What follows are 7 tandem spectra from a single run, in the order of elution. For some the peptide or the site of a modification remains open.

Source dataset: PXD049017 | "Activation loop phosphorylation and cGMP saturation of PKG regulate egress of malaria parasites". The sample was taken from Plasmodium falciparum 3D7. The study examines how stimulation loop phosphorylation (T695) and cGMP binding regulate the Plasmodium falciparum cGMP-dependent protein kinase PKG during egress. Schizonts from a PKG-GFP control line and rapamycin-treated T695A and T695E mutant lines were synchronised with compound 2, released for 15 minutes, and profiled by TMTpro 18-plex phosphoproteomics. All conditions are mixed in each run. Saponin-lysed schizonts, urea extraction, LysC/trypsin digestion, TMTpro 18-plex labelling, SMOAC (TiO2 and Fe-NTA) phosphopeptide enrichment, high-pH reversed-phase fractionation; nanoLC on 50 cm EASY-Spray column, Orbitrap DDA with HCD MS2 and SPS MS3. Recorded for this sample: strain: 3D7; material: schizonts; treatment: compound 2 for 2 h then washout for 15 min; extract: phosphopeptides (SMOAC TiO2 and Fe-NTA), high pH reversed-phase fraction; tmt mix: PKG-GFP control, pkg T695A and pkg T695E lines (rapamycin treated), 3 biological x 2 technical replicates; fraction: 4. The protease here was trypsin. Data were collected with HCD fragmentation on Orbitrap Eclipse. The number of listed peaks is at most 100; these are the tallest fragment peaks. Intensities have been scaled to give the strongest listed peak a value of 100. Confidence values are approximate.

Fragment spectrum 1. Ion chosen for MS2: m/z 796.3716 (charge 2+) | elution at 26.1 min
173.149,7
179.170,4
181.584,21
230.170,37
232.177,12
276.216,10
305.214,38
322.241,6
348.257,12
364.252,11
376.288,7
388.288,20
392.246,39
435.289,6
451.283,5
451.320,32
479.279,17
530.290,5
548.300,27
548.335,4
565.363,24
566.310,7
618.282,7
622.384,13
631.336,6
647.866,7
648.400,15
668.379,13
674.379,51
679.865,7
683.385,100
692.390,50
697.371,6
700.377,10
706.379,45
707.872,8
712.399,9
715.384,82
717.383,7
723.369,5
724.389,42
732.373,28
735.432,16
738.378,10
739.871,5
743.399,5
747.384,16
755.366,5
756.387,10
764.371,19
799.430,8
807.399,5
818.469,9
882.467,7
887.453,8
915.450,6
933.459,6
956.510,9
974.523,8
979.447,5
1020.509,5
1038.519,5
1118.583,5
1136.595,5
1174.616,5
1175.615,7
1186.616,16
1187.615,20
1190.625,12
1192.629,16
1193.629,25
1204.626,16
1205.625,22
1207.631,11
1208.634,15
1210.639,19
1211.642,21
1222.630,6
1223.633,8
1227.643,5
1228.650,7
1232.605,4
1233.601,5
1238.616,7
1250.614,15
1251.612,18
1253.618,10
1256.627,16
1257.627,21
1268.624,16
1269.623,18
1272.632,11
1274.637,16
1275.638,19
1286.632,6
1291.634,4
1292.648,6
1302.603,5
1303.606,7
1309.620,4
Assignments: b1 = 392.246; tag ion = 305.214; y1 = 451.320; b3-H3PO4 = 548.300; y2 = 565.363; parent-CH4SO^2+ = 764.371; b2 = 479.279; parent-H3PO4^2+ = 747.384; y4-CH4SO = 735.432; y3-CH4SO = 648.400; a1 = 364.252; y3 = 712.399; y4 = 799.430; y5-CH4SO = 882.467; a3 = 618.282; a2 = 451.283; y2-NH3 = 548.335
ID: (+304.21)-SSS(+79.97)M(+15.99)SM(+15.99)NK(+304.21)
Confidence in the match: uncertain, 60%
Competing matches: (+304.21)-SSSM(+15.99)S(+79.97)M(+15.99)NK(+304.21) (outside chance, 30%)

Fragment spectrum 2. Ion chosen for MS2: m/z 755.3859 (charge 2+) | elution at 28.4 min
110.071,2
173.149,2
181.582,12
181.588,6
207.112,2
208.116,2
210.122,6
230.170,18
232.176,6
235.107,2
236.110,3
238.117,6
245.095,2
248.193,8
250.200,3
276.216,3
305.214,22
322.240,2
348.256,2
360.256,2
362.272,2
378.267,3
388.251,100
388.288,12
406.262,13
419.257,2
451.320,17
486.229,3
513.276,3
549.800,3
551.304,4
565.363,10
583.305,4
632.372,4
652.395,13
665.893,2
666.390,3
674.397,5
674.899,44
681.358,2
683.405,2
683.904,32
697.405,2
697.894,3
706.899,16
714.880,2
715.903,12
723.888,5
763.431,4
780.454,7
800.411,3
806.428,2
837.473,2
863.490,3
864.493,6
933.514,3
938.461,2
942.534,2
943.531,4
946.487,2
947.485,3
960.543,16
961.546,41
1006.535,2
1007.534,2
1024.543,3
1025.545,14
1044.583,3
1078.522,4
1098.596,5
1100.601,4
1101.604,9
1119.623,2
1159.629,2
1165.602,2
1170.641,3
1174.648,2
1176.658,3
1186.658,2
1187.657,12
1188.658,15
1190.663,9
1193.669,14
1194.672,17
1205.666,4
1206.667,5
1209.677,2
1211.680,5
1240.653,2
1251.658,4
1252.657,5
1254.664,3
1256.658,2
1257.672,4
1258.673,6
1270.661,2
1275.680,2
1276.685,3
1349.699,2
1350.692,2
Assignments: tag ion = 305.214; y1 = 451.320; y6-CH4SO = 960.543; y3 = 652.395; y2 = 565.363; y4 = 780.454; y4-NH3 = 763.431; y6 = 1024.543; b1 = 486.229; y5-CH4SO = 863.490; y6-H2O isotope = 1007.534; y6-H2O = 1006.535
ID: (+304.21)-T(+79.97)PM(+15.99)QSNK(+304.21)
Confidence in the match: probable, 90%
Competing matches: none close
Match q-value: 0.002

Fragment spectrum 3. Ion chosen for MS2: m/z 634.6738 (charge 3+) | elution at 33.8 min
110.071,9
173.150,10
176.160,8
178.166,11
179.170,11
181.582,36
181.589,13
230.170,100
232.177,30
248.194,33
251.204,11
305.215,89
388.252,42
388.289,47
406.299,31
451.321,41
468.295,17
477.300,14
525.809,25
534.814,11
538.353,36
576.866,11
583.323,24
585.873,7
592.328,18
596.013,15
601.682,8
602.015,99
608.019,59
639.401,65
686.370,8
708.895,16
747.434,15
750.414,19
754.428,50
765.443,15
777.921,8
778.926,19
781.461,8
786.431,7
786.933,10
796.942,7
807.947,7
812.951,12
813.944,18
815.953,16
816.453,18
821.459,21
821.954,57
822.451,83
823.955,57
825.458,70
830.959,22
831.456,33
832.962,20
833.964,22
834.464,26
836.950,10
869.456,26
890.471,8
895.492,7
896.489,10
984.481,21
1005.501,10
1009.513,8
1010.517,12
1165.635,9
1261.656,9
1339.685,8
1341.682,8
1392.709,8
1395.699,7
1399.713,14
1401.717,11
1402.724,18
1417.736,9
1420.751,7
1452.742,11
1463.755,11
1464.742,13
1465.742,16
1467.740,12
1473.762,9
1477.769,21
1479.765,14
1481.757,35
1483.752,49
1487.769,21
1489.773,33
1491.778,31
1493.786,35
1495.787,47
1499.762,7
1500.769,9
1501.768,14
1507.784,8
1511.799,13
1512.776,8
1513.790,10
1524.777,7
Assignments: parent-H3PO4^3+ = 602.015; tag ion = 305.215; y3 = 639.401; y4 = 754.428; y1 = 451.321; y2 = 538.353; y5 = 869.456; b4-H3PO4^2+ = 525.809; b5-H3PO4^2+ = 583.323; y6 = 984.481; b3-H3PO4^2+ = 468.295; y7^2+ = 708.895; b5-H3PO4 = 1165.635
ID: (+304.21)-T(+79.97)K(+304.21)DDDTSK(+304.21)
Confidence in the match: secure, 99%
Competing matches: none close
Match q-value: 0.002

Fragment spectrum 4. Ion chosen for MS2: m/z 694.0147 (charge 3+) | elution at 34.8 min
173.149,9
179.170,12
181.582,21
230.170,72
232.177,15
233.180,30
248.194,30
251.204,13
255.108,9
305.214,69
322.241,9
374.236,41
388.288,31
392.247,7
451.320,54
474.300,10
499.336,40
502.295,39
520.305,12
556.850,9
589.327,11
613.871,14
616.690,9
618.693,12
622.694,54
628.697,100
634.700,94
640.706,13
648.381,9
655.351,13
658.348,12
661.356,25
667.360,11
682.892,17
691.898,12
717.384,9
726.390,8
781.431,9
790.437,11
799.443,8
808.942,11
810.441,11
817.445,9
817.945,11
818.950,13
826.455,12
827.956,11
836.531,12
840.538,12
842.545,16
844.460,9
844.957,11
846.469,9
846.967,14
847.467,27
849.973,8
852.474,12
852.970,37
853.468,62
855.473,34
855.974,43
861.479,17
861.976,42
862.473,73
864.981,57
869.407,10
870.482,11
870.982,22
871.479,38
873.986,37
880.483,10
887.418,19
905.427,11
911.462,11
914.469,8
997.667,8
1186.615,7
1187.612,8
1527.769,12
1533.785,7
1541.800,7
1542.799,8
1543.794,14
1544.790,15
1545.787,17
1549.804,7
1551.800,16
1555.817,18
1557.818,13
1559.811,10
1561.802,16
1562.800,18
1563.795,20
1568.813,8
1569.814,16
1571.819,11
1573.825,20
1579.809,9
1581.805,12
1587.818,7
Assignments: tag ion = 305.214; y1 = 451.320; y3^2+ = 499.336; b2-H2O = 502.295; parent-H3PO4^3+ = 661.356; y5^2+ = 613.871; b2 = 520.305; b3-H3PO4 = 589.327; y4^2+ = 556.850; y6-H3PO4^2+ = 648.381; y3 = 997.667; b1 = 392.247
ID: (+304.21)-SQS(+79.97)S(+79.97)NDNK(+304.21)K(+304.21)
Confidence in the match: probable, 85%
Competing matches: (+304.21)-S(+79.97)QSS(+79.97)NDNK(+304.21)K(+304.21) (outside chance, 5%)
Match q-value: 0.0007

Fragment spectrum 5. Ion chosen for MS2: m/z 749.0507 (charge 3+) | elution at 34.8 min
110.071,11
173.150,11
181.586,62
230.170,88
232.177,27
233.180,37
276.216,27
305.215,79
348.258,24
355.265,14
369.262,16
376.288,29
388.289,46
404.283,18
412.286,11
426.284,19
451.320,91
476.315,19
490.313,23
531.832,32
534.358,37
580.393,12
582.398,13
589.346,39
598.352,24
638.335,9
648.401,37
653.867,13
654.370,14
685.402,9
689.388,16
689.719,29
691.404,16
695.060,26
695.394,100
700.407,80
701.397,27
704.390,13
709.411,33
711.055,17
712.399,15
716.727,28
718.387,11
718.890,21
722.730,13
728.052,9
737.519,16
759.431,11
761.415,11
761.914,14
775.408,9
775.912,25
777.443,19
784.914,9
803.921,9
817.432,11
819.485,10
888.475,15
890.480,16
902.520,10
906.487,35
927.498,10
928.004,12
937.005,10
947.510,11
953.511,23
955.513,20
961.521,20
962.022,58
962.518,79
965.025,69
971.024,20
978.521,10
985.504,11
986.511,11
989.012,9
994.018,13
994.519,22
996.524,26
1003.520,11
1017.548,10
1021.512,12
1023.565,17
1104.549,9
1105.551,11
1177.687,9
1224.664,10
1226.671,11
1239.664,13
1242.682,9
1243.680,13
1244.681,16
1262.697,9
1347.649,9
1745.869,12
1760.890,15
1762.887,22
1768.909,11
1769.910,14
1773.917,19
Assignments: y1 = 451.320; tag ion = 305.215; b5-H3PO4^2+ = 589.346; y3-CH4SO = 648.401; y2-CH4SO = 534.358; y5-CH4SO = 906.487; b4-H3PO4^2+ = 531.832; y2 = 598.352; b3^2+ = 490.313; y4-CH4SO = 777.443; b2^2+ = 426.284; b1^2+ = 369.262; b1 = 737.519; y3 = 712.399; b6-H3PO4^2+ isotope = 654.370; b6-H3PO4^2+ = 653.867; y6-CH4SO = 1021.512; b7-H3PO4^2+ = 718.387; b5-H3PO4 = 1177.687; b8-H3PO4^2+ = 775.408; b5^2+ = 638.335
ID: (+304.21)-K(+304.21)NQT(+79.97)DEENM(+15.99)K(+304.21)
Confidence in the match: probable, 90%
Competing matches: none close
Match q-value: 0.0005

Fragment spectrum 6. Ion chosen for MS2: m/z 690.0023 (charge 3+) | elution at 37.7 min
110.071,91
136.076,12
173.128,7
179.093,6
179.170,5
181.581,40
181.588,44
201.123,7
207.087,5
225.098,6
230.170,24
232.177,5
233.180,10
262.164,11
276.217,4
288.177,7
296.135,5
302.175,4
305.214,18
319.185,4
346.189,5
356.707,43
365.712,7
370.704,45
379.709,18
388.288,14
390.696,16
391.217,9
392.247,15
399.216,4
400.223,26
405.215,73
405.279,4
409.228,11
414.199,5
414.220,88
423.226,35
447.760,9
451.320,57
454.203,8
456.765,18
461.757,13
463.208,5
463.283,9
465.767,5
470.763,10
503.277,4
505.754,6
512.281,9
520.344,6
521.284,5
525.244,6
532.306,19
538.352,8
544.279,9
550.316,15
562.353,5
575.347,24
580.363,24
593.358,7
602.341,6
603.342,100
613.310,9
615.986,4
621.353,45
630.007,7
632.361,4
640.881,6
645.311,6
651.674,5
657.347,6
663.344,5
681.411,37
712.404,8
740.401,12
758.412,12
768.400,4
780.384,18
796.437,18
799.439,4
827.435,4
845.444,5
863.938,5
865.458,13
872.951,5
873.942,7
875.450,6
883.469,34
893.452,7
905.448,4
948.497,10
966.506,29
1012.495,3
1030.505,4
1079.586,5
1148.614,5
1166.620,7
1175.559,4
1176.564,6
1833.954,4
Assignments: b4-H2O = 603.342; immonium H = 110.071; b6-H3PO4^2+ = 414.220; y1 = 451.320; b4 = 621.353; b5-H2O^2+ = 370.704; y3 = 681.411; y5 = 883.469; y6-CH4SO = 966.506; y2 = 580.363; b3-H2O = 532.306; b5^2+ = 379.709; tag ion = 305.214; y4 = 796.437; b1 = 392.247; b3 = 550.316; y5-H2O = 865.458; b5 = 758.412; b5-H2O = 740.401; b7-H3PO4^2+ = 470.763; b2 = 463.283; b8-H3PO4^2+ = 544.279; b6-H2O^2+ = 454.203; a4 = 593.358; parent-H3PO4^3+ = 657.347; b10-H3PO4^2+ = 645.311; y2-H2O = 562.353; y7-CH4SO = 1079.586; internal SAH = 296.135; b6^2+ = 463.208; y6 = 1030.505; b6-H3PO4 = 827.435; y6-H2O = 1012.495
ID: (+304.21)-SASAHS(+79.97)IM(+15.99)SDTEK(+304.21)
Confidence in the match: secure, 99%
Competing matches: none close
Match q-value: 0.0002

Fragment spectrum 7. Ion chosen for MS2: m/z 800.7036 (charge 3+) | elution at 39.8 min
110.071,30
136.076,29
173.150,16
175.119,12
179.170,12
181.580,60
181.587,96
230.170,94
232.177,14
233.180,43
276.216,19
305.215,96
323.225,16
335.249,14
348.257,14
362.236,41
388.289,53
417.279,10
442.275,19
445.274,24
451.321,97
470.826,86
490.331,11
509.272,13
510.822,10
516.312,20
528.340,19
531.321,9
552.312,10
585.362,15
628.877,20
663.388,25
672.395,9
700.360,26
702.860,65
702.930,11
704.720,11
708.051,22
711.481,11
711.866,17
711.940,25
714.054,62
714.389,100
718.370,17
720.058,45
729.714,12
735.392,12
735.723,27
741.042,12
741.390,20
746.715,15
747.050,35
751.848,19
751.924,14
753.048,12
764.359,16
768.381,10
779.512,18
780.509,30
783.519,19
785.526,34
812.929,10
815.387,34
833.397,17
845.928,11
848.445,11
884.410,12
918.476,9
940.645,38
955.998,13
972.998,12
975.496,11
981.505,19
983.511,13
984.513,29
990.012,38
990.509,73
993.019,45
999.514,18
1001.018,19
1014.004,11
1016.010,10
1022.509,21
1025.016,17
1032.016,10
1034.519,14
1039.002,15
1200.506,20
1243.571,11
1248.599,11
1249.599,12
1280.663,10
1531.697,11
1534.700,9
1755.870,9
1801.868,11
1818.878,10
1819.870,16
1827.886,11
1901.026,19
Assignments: y1 = 451.321; tag ion = 305.215; y3^2+ = 470.826; b1 = 362.236; y3 = 940.645; y7-H3PO4^2+ = 663.388; b2-CH4SO = 445.274; b3-CH4SO = 516.312; y6^2+ = 628.877; y4^2+ = 528.340; b5-H3PO4 = 764.359; y5^2+ = 585.362; b2 = 509.272; a3 = 552.312
ID: (+304.21)-GM(+15.99)AS(+79.97)DDS(+79.97)SNDGK(+304.21)K(+304.21)
Confidence in the match: probable, 95%
Competing matches: none close
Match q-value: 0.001